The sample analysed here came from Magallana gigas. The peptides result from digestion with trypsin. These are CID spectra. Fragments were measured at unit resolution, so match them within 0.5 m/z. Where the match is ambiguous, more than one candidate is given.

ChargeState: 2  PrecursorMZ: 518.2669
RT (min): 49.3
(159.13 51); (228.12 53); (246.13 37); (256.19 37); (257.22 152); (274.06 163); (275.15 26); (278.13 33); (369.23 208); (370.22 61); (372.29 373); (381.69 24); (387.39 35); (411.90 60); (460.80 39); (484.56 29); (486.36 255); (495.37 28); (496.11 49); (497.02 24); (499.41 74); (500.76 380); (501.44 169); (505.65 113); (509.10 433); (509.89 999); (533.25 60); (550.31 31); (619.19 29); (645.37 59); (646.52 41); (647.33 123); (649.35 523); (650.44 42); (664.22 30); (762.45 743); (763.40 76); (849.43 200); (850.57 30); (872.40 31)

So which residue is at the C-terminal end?
It is lysine (K).

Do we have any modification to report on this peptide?
No, none.

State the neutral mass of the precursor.
Computed: 1034.519 Da. Method: (m/z − 1.00728) × 2.

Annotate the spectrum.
{"275.15": "y3", "372.29": "y4", "486.36": "y5", "649.35": "y6", "762.45": "y7", "381.69": "y7++", "849.43": "y8", "274.06": "b2", "550.31": "b4", "664.22": "b5", "257.22": "y3-H2O", "256.19": "b2-H2O", "369.23": "b3-H2O", "647.33": "b5-NH3", "872.40": "b8-NH3", "246.13": "a2", "509.10": "precursor-H2O++", "650.44": "y6 13C", "763.40": "y7 13C", "850.57": "y8 13C"}

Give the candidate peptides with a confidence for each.
1) WSLYNPGAK: 0.99

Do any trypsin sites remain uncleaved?
None were missed.